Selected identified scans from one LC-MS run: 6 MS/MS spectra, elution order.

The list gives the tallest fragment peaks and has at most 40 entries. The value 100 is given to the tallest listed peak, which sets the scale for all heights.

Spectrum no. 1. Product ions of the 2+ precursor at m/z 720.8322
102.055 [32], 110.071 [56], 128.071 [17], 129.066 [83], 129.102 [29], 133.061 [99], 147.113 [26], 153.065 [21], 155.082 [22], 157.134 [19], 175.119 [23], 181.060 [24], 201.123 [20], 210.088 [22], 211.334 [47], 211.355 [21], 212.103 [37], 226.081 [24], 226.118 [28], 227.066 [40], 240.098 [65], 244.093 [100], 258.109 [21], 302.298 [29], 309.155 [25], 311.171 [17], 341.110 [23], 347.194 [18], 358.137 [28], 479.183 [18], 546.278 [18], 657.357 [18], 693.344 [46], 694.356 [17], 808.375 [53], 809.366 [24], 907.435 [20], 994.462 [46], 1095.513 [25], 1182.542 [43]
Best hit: EQSTSVDFAHYR with an M+1 precursor
ID confidence: secure
Could also be: none
Fragment ions:
b2-H2O+ 240.098
Imm-H 110.071
y6+ 808.375
y8+ 994.462
y5+ 693.344
y10+ 1182.542
a1+ 102.055
y9+ 1095.513
y1+ 175.119
b2+ 258.109
y7+ 907.435
y4+ 546.278

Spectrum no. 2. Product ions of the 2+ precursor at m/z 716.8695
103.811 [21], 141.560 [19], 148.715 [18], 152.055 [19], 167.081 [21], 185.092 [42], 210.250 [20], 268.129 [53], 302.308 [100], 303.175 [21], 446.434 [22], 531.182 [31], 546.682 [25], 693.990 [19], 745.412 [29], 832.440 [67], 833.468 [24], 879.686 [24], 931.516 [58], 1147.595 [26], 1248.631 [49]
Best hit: PSTSEVSSILEQR
ID confidence: secure
Could also be: none
Fragment ions:
y7+ 832.440
y8+ 931.516
b3-H2O+ 268.129
y11+ 1248.631
b2+ 185.092
y6+ 745.412
y10+ 1147.595
y2+ 303.175
b2-H2O+ 167.081

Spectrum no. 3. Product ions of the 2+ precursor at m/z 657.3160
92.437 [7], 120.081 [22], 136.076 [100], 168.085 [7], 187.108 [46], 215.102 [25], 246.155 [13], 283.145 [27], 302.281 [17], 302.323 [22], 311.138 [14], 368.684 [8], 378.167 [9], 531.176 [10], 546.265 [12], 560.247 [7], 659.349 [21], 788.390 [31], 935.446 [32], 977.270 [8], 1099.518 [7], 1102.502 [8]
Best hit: DVYFELNGEAR with an M+1 precursor
ID confidence: secure
Could also be: none
Fragment ions:
Imm-Y 136.076
a2+ 187.108
y7+ 788.390
int YF-CO 283.145
b2+ 215.102
Imm-F 120.081
y6+ 659.349
int YF 311.138
y2+ 246.155
y5+ 546.265
b3+ 378.167

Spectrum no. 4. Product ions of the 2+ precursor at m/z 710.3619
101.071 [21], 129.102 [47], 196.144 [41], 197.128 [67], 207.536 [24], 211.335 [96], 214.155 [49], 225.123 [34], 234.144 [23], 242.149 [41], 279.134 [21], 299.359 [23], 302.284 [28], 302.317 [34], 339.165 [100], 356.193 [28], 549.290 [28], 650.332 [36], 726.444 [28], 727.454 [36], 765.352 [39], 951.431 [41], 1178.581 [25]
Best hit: QLNLWDTSDLSK
ID confidence: secure
Could also be: none
Fragment ions:
b3-NH3+ 339.165
a2+ 214.155
y1-H2O+ 129.102
b2+ 242.149
y8+ 951.431
y7+ 765.352
y6+ 650.332
b2-NH3+ 225.123
b3+ 356.193
y5+ 549.290
y10+ 1178.581
y2+ 234.144
a1+ 101.071

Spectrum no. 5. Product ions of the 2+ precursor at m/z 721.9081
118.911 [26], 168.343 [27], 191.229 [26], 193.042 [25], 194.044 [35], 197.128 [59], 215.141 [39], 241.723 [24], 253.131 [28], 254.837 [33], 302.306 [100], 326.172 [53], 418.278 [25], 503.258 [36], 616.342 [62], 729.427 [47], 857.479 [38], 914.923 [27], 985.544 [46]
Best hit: LTELQQLLEQAR with an M+1 precursor
ID confidence: secure
Could also be: none
Fragment ions:
y5+ 616.342
b2-H2O+ 197.128
b3-H2O+ 326.172
y6+ 729.427
y8+ 985.544
b2+ 215.141
y7+ 857.479
y4+ 503.258

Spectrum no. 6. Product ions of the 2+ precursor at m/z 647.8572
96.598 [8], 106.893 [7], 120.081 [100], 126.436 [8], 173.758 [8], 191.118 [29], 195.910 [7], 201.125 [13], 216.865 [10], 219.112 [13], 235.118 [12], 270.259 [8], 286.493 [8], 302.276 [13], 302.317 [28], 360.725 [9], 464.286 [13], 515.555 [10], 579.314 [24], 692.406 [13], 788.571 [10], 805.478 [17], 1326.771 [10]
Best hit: FADGVLIN[+0.9840]GFLK
ID confidence: probable
Could also be: none
Fragment ions:
Imm-F 120.081
a2+ 191.118
y5+ 579.314
y7+ 805.478
y4+ 464.286
b2+ 219.112
y6+ 692.406

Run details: The study covers Hordeum vulgare and Rhizopus arrhizus. Brewer's spent grain, a brewing side stream, was fermented in solid state with the edible fungus Rhizopus oryzae to make a protein-rich extract for food use. Proteomics characterised the protein composition of raw and fermented spent grain and of protein extracts made from fermented and non-fermented grain, including different fermentation times. Sample details: treatment: solid-state fermentation with Rhizopus oryzae; material: brewer's spent grain. Cleavage enzyme: trypsin. Tandem mass spectra were obtained on Q Exactive HF by means of HCD fragmentation.